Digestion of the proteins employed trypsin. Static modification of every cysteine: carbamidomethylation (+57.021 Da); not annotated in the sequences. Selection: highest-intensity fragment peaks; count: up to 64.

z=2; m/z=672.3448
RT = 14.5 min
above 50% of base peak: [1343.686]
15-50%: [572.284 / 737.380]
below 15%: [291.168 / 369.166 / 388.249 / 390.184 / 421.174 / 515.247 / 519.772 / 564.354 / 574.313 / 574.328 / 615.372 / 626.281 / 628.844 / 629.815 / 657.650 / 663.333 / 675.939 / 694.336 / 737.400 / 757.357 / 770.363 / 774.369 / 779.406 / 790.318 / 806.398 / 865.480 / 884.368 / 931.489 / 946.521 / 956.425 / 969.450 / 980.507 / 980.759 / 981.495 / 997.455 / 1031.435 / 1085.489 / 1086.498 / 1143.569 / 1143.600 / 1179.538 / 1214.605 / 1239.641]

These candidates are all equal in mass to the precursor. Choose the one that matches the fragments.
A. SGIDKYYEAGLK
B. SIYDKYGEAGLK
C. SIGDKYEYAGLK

Option B. Matching b and y ions: 2 for A, 9 for B and 4 for C.

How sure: 0.99
Annotation: y4+ at 388.25, y6+ at 574.31, y7+ at 737.38, y8+ at 865.48, y9+ at 980.51, y10+ at 1143.57, y10++ at 572.28, b6+ at 770.36, b8+ at 956.43, y11-NH3+ at 1239.64, b11-H2O+ at 1179.54, parent-H2O++ at 663.33